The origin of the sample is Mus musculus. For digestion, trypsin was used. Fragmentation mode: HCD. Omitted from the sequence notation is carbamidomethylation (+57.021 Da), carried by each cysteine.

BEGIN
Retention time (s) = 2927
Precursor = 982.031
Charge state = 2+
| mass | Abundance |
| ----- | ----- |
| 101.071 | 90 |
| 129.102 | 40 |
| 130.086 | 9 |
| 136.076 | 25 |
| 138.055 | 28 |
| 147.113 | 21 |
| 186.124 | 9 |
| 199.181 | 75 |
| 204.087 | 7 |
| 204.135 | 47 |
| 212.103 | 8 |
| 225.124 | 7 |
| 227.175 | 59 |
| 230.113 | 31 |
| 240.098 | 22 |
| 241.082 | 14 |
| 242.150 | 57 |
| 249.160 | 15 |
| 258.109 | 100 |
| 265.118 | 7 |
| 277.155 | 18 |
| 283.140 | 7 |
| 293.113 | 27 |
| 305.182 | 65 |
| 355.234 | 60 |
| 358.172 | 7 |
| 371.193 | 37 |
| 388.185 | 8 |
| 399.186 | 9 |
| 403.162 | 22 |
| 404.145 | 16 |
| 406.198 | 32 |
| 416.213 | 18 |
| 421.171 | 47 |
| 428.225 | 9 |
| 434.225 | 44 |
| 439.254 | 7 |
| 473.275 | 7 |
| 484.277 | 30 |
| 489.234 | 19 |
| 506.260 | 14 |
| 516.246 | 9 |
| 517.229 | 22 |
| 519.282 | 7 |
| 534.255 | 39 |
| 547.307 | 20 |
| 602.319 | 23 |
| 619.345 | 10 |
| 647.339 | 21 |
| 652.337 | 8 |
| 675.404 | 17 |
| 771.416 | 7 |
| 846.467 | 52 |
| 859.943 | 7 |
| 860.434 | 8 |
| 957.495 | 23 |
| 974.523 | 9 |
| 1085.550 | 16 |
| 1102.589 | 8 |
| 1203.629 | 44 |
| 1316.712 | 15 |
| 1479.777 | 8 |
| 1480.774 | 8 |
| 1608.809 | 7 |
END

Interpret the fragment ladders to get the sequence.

The precursor's neutral mass is 1962.047 Da, given m/z 982.031 and charge 2+.

y series, C-terminal end first, starting from the mass of water plus a proton (19.018):
y1 147.113: +128.095 = K
y2 204.135: +57.022 = G
y3 305.182: +101.047 = T
y4 434.225: +129.043 = E
y5 547.307: +113.082 = L/I
y6 675.404: +128.097 = K
y8 846.467: +171.063 = a gap that may be G + N (this step gives no order)
y9 974.523: +128.056 = Q
y10 1102.589: +128.066 = Q
y11 1203.629: +101.040 = T
y12 1316.712: +113.083 = L/I
y13 1479.777: +163.065 = Y
y14 1608.809: +129.032 = E
Step from the last y ion to MH+: 354.25 = an unread stretch

From a start of one proton (1.007), the b ions read from the N-terminal end:
b2 227.175: +226.168 = tentatively L/I + L/I
b3 355.234: +128.059 = Q
b4 484.277: +129.043 = E
b5 647.339: +163.062 = Y

Reading, N- to C-terminus: <gap 226.168>QEYLTQQ<gap 171.063>KLETGK (unresolved stretches are given as masses). Each L may be isoleucine.

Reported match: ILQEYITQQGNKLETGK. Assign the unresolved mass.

226.168 Da is IL, whose residues add up to 226.168.
171.063 Da is GN, whose residues add up to 171.064.
Its calculated mass is 1962.042 Da, and the precursor gives 1962.047.

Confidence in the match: 0.99
Fragment ions: y1 = 147.113 | y2 = 204.135 | y3 = 305.182 | y4 = 434.225 | y5 = 547.307 | y6 = 675.404 | y8 = 846.467 | y9 = 974.523 | y10 = 1102.589 | y11 = 1203.629 | y11^2+ = 602.319 | y12 = 1316.712 | y13 = 1479.777 | y14 = 1608.809 | b2 = 227.175 | b3 = 355.234 | b4 = 484.277 | b5 = 647.339 | y1-H2O = 129.102 | y1-NH3 = 130.086 | y2-H2O = 186.124 | y4-H2O = 416.213 | y9-NH3 = 957.495 | y10-NH3 = 1085.550 | y15-H2O^2+ = 859.943 | y15-NH3^2+ = 860.434 | a2 = 199.181 | a5 = 619.345 | internal TQ-H2O = 212.103 | internal TQ = 230.113 | internal QE-H2O = 240.098 | internal LQ = 242.150 | internal YI-CO = 249.160 | internal QE = 258.109 | internal EY-CO = 265.118 | internal YI = 277.155 | internal EY = 293.113 | internal TQQ = 358.172 | internal LQE = 371.193 | internal EYI-H2O = 388.185 | internal QEY-H2O = 403.162 | internal EYI = 406.198 | internal QEY = 421.171 | internal QGNK = 428.225 | internal YITQ = 506.260 | internal LQEY = 534.255 | Imm-Q = 101.071 | Imm-Y = 136.076 | y13 isotope = 1480.774